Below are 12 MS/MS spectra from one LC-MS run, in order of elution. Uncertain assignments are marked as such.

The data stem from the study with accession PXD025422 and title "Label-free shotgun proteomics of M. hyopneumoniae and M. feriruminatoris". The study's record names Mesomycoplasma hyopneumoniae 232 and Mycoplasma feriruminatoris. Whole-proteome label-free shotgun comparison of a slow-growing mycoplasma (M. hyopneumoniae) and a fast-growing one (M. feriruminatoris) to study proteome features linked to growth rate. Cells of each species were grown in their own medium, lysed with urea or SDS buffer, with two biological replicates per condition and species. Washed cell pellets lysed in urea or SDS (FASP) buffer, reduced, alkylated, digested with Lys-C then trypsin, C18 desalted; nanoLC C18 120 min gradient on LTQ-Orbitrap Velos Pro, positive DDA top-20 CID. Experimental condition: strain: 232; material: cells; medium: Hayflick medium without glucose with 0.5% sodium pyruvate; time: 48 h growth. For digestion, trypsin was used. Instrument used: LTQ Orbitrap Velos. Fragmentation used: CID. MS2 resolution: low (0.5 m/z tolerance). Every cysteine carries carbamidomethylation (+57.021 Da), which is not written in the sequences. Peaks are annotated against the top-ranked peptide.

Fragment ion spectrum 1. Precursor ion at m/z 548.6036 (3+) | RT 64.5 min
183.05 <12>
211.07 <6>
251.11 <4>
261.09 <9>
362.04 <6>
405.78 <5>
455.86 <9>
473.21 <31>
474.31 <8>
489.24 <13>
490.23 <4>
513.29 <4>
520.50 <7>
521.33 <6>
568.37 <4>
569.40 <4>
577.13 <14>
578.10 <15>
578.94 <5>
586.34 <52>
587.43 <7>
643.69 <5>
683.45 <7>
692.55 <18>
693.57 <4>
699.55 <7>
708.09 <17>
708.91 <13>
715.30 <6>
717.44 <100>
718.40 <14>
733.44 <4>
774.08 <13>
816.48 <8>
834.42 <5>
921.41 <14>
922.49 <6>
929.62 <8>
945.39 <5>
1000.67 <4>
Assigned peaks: 261.09 is y2; 489.24 is y4; 733.44 is y6; 834.42 is y7; 921.41 is y8; 643.69 is y11^2+; 717.44 is y12^2+; 774.08 is y13^2+; 211.07 is b2; 473.21 is b4; 405.78 is b7^2+; 578.10 is b10^2+; 692.55 is b12^2+; 715.30 is y6-H2O; 568.37 is b5-H2O; 683.45 is b12-H2O^2+; 183.05 is a2; 586.34 is b5 or y10^2+; 474.31 is b4 13C; 490.23 is y4 13C; 922.49 is y8 13C
Matches:
1. PIFDIHSTEDIN[Deamidated]NK (probable, 90%)
2. PIFDIHSTEDINN[Deamidated]K (unlikely, 5%)
Precursor error: +3.1 ppm; Intensity explained: 70%; Source protein: Thioredoxin (trxA, Q600Q8); Species: Mesomycoplasma hyopneumoniae

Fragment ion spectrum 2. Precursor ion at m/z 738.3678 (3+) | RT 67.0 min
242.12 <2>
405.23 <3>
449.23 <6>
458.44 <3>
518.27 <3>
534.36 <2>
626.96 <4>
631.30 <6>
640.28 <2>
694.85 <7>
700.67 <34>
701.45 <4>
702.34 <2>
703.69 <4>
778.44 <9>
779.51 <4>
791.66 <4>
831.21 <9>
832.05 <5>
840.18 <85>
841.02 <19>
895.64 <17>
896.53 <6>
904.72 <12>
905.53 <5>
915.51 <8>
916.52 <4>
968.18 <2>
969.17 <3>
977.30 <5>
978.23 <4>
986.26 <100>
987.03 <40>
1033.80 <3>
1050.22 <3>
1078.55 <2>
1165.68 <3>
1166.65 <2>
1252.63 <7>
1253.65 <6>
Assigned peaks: 518.27 is y4; 778.44 is y6; 915.51 is y7; 458.44 is y7^2+; 1078.55 is y8; 1165.68 is y9; 1252.63 is y10; 626.96 is y10^2+; 840.18 is y14^2+; 904.72 is y15^2+; 986.26 is y16^2+; 1050.22 is y17^2+; 700.67 is y17^3+; 242.12 is b2; 405.23 is b3; 534.36 is b4; 969.17 is b16^2+; 1033.80 is b17^2+; 831.21 is y14-H2O^2+; 895.64 is y15-H2O^2+; 779.51 is y6 13C; 916.52 is y7 13C; 1166.65 is y9 13C; 1253.65 is y10 13C
Matches:
1. IKYEPDTISSYHFLNQEK as its M+1 isotope (confident, 99%)
Intensity explained: 73%; Source protein: Phenylalanine--tRNA ligase beta subunit (pheT, Q601U6); Species: Mesomycoplasma hyopneumoniae

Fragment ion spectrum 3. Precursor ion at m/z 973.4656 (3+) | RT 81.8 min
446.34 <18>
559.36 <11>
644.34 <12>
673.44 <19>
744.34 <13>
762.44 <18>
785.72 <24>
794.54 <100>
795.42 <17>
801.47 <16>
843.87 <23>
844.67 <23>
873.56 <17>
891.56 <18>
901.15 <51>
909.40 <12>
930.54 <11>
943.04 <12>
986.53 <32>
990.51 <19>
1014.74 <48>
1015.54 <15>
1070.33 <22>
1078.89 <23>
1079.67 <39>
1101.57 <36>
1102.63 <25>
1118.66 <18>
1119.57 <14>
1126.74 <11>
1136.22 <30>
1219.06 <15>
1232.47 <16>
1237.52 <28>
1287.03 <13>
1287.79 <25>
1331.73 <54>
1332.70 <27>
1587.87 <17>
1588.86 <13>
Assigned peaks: 446.34 is y4; 559.36 is y5; 673.44 is y6; 801.47 is y7; 986.53 is y9; 1101.57 is y10; 1287.79 is y11; 644.34 is y11^2+; 1587.87 is y14; 794.54 is y14^2+; 843.87 is y15^2+; 901.15 is y16^2+; 1014.74 is y18^2+; 762.44 is b7; 891.56 is b8; 990.51 is b9; 1118.66 is b10; 1331.73 is b12; 909.40 is b16^2+; 1237.52 is b22^2+; 1287.03 is b23^2+; 1070.33 is y19-H2O^2+; 1126.74 is y20-H2O^2+; 744.34 is b7-H2O; 873.56 is b8-H2O; 1102.63 is y10 13C; 1119.57 is b10 13C; 1332.70 is b12 13C; 1588.86 is y14 13C
Matches:
1. FEGTDVIEVQNVN[Deamidated]GQWDGQQNLVEAK (probable, 85%)
2. FEGTDVIEVQNVNGQ[Deamidated]WDGQQNLVEAK (unlikely, 10%)
Precursor error: +0.7 ppm; Intensity explained: 77%; Source protein: ABC transporter ATP binding protein (mhp611, Q5ZZU6); Species: Mesomycoplasma hyopneumoniae

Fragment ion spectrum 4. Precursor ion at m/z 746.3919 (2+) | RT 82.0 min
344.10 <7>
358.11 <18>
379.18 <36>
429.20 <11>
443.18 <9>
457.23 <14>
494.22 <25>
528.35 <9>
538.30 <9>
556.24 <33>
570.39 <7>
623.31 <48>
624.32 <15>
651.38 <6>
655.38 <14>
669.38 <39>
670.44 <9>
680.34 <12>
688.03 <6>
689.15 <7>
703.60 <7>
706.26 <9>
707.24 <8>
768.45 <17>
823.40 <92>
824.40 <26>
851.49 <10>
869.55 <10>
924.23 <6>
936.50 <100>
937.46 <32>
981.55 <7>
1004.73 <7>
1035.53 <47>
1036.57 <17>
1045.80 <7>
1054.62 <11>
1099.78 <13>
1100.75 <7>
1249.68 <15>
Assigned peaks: 379.18 is y3; 494.22 is y4; 623.31 is y5; 823.40 is y7; 936.50 is y8; 1035.53 is y9; 1249.68 is y11; 358.11 is b3; 457.23 is b4; 556.24 is b5; 669.38 is b6; 768.45 is b7; 869.55 is b8; 706.26 is y6-H2O; 538.30 is b5-H2O; 651.38 is b6-H2O; 851.49 is b8-H2O; 981.55 is b9-NH3; 429.20 is a4; 528.35 is a5; 624.32 is y5 13C; 670.44 is b6 13C; 824.40 is y7 13C; 937.46 is y8 13C; 1036.57 is y9 13C
Matches:
1. IEDVVLVTEN[Deamidated]GFR (confident, 98%)
Precursor error: +5.1 ppm; Intensity explained: 84%; Source protein: Xaa-pro aminopeptidase (pepP, Q5ZZM7); Species: Mesomycoplasma hyopneumoniae

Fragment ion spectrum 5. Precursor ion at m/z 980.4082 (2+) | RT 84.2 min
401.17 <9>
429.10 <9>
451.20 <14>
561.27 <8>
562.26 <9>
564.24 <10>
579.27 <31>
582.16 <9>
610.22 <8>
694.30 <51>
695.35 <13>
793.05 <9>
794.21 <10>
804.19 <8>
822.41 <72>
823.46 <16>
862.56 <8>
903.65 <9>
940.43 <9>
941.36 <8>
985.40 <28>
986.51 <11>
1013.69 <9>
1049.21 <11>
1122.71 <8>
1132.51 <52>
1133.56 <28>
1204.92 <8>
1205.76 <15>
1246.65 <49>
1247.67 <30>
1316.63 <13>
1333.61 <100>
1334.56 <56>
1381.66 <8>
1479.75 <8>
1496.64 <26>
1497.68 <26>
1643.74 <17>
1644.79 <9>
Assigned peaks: 451.20 is y3; 579.27 is y4; 694.30 is y5; 822.41 is y6; 985.40 is y7; 1132.51 is y8; 1246.65 is y9; 1333.61 is y10; 1496.64 is y11; 1643.74 is y12; 1381.66 is b11; 561.27 is y4-H2O; 562.26 is y4-NH3; 1316.63 is y10-NH3; 1479.75 is y11-NH3; 610.22 is b5-NH3; 695.35 is y5 13C; 823.46 is y6 13C; 986.51 is y7 13C; 1133.56 is y8 13C; 1247.67 is y9 13C; 1334.56 is y10 13C; 1497.68 is y11 13C; 1644.79 is y12 13C
Matches:
1. NN[Deamidated]SFYSNFYQDQFER (possible, 50%)
2. N[Deamidated]NSFYSNFYQDQFER (unlikely, 30%)
3. NNSFYSN[Deamidated]FYQDQFER (unlikely, 10%)
Source protein: ATPase dynein-related AAA domain-containing protein (mhp696, Q5ZZL2); Species: Mesomycoplasma hyopneumoniae

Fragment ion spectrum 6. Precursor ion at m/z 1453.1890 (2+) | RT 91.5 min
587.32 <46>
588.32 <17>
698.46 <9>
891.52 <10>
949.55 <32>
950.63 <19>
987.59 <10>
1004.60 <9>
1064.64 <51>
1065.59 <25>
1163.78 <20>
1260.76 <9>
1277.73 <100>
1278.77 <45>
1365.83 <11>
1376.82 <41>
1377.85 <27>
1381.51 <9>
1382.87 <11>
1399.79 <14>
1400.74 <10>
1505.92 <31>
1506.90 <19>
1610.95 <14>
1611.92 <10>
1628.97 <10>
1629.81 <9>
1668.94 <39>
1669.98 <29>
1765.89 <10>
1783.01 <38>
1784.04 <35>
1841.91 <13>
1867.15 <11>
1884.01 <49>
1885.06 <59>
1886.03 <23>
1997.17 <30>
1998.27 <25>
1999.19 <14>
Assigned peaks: 587.32 is y5; 949.55 is y8; 1064.64 is y9; 1163.78 is y10; 1277.73 is y11; 1376.82 is y12; 1505.92 is y13; 1668.94 is y14; 1783.01 is y15; 1884.01 is y16; 1997.17 is y17; 1400.74 is b12; 1628.97 is b14; 1841.91 is b16; 698.46 is y6-NH3; 1260.76 is y11-NH3; 1765.89 is y15-NH3; 891.52 is b8-H2O; 1004.60 is b9-H2O; 1610.95 is b14-H2O; 588.32 is y5 13C; 950.63 is y8 13C; 1065.59 is y9 13C; 1278.77 is y11 13C; 1377.85 is y12 13C; 1506.90 is y13 13C; 1611.92 is b14-H2O 13C; 1629.81 is b14 13C; 1669.98 is y14 13C; 1784.04 is y15 13C; 1885.06 is y16 13C; 1998.27 is y17 13C
Matches:
1. VMNNTN[Deamidated]AYLTNYEVNVDSFQPLETK (unlikely, 25%)
2. VMNN[Deamidated]TNAYLTNYEVNVDSFQPLETK (unlikely, 25%)
3. VMN[Deamidated]NTNAYLTNYEVNVDSFQPLETK (unlikely, 20%)
4. VMNNTNAYLTN[Deamidated]YEVNVDSFQPLETK (unlikely, 15%)
5. something else (unlikely, 15%)
Source protein: Single-stranded DNA-binding protein (mhp306, Q600Z7); Species: Mesomycoplasma hyopneumoniae

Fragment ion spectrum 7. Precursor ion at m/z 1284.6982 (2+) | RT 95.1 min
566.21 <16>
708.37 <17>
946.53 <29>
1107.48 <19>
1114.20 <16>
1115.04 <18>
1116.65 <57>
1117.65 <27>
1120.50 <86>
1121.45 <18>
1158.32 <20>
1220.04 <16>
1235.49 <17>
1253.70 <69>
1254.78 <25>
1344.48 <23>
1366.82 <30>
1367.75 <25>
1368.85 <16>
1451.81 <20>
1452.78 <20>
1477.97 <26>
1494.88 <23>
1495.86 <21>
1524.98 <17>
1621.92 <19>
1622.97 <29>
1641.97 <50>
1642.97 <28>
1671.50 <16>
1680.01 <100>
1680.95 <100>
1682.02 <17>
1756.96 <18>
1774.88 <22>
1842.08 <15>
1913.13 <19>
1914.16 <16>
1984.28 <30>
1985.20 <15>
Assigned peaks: 946.53 is y9; 1116.65 is y11; 1253.70 is y12; 1366.82 is y13; 1494.88 is y14; 1641.97 is y15; 1842.08 is y17; 1913.13 is y18; 1984.28 is y19; 1220.04 is y23^2+; 1451.81 is b13; 1621.92 is b15; 566.21 is b5-H2O; 708.37 is b7-H2O; 1117.65 is y11 13C; 1254.78 is y12 13C; 1367.75 is y13 13C; 1452.78 is b13 13C; 1495.86 is y14 13C; 1642.97 is y15 13C; 1914.16 is y18 13C; 1985.20 is y19 13C
Matches:
1. ENIQVAASLFQLHGISATNIALEK as its M+1 isotope (probable, 90%)
Intensity explained: 51%; Source protein: P110 membrane protein (p110, Q600G1); Species: Mesomycoplasma hyopneumoniae

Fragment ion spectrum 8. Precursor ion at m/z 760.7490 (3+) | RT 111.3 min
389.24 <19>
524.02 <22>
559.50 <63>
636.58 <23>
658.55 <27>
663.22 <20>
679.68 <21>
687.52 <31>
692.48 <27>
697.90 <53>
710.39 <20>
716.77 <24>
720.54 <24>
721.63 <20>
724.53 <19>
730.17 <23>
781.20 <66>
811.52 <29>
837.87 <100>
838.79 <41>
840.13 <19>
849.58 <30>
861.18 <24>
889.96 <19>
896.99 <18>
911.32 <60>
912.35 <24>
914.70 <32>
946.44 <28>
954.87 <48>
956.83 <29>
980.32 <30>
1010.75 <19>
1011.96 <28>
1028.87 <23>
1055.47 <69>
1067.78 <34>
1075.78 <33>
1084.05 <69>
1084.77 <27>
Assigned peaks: 687.52 is y6; 781.20 is y14^2+; 837.87 is y15^2+; 911.32 is y16^2+; 954.87 is y17^2+; 1011.96 is y18^2+; 1055.47 is y19^2+; 1084.05 is y20^2+; 946.44 is b18^2+; 716.77 is y12^2+ or y20-H2O^3+
Matches:
1. IGSNSFIAGFEEQLVGLEIKK as its M+1 isotope (possible, 45%)
2. IGSN[Deamidated]SFIAGFEEQLVGLEIKK (unlikely, 35%)
3. IGSNSFIAGFEEQ[Deamidated]LVGLEIKK (unlikely, 10%)
Source protein: Trigger factor (tig, Q601G9); Species: Mesomycoplasma hyopneumoniae

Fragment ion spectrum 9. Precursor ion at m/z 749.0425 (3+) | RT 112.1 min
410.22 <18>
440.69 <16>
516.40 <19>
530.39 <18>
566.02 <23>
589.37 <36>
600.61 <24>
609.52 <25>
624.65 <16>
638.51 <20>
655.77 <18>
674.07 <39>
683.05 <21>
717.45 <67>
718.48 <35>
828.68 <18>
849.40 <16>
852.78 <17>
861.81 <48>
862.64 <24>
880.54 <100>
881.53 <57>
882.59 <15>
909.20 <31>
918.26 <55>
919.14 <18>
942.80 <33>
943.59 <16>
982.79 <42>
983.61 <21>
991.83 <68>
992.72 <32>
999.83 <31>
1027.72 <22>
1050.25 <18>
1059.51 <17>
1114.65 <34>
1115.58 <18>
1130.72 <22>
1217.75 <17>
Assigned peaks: 589.37 is y5; 717.45 is y6; 880.54 is y7; 1027.72 is y8; 1114.65 is y9; 861.81 is y15^2+; 918.26 is y16^2+; 991.83 is y17^2+; 410.22 is b3; 638.51 is b5; 1059.51 is b9; 530.39 is b9^2+; 1130.72 is b10; 566.02 is b10^2+; 1217.75 is b11; 609.52 is b11^2+; 683.05 is b12^2+; 828.68 is b14^2+; 942.80 is b16^2+; 600.61 is b11-H2O^2+; 674.07 is b12-H2O^2+; 718.48 is y6 13C; 881.53 is y7 13C; 1115.58 is y9 13C
Matches:
1. DFFLDGHQVASFYQDLLTK as its M+1 isotope (confident, 98%)
Intensity explained: 70%; Source protein: P97 cilium adhesin paralog (mhp271, Q601D1); Species: Mesomycoplasma hyopneumoniae

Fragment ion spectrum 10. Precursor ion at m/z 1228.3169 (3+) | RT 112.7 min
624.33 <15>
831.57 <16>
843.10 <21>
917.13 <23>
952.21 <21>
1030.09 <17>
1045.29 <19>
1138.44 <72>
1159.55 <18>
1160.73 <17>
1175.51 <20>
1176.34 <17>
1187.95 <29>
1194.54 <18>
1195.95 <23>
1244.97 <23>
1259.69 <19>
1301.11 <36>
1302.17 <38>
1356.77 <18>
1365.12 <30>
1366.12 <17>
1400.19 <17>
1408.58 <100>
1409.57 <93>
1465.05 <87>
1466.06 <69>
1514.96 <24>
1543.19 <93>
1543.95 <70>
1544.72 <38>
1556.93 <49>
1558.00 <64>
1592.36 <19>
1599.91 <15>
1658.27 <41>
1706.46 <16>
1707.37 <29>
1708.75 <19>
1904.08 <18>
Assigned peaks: 624.33 is y5; 1558.00 is y14; 1904.08 is y17; 1045.29 is y19^2+; 1159.55 is y21^2+; 1244.97 is y23^2+; 1301.11 is y24^2+; 1365.12 is y25^2+; 1408.58 is y26^2+; 1465.05 is y27^2+; 1514.96 is y28^2+; 1543.19 is y29^2+; 1658.27 is y31^2+; 1706.46 is y32^2+; 1194.54 is b12; 831.57 is b17-H2O^2+; 1400.19 is y26-NH3^2+ or y26-H2O^2+
Matches:
1. GVNPTQGVISQLGLIDSVAFKPSIAN[Deamidated]FTSDYQSVK as its M+1 isotope (probable, 85%)
2. something else (unlikely, 15%)
Intensity explained: 46%; Source protein: Uncharacterized protein (mhp493, Q600G2); Species: Mesomycoplasma hyopneumoniae

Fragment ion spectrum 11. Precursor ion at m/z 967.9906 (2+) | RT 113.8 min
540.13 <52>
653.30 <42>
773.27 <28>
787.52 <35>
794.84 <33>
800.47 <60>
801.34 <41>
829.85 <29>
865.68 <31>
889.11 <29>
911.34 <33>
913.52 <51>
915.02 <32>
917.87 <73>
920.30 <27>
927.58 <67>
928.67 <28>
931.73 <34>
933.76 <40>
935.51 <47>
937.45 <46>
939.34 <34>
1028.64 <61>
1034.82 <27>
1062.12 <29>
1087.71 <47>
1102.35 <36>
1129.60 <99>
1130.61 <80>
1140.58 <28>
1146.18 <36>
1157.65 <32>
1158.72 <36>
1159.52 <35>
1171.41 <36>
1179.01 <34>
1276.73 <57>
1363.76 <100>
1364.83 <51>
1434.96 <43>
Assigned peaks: 653.30 is y5; 800.47 is y6; 913.52 is y7; 1028.64 is y8; 1129.60 is y9; 1276.73 is y10; 1363.76 is y11; 1434.96 is y12; 1130.61 is y9 13C; 1364.83 is y11 13C
Matches:
1. VTLDAASFTDLFIETYK as its M+1 isotope (confident, 99%)
Intensity explained: 37%; Source protein: P95 outer membrane protein (P95, Q601C2); Species: Mesomycoplasma hyopneumoniae

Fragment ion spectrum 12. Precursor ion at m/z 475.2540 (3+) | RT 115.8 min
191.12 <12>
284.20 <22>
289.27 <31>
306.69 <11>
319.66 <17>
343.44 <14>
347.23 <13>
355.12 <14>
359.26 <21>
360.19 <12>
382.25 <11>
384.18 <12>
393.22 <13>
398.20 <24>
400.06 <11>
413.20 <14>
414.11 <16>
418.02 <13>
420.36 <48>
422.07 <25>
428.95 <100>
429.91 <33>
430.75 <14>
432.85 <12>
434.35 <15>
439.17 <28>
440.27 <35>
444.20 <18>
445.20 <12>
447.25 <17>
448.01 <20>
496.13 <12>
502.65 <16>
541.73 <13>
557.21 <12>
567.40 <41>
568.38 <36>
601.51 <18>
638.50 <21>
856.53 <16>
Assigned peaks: 289.27 is y3; 420.36 is y4; 567.40 is y5; 638.50 is y6; 601.51 is b6; 856.53 is b9; 428.95 is b9^2+; 502.65 is b10^2+
Matches:
1. SELLASIAAFMGGR as its M+1 isotope (probable, 90%)
Intensity explained: 34%; Source protein: ATP-dependent zinc metalloprotease FtsH (ftsH, Q601M7); Species: Mesomycoplasma hyopneumoniae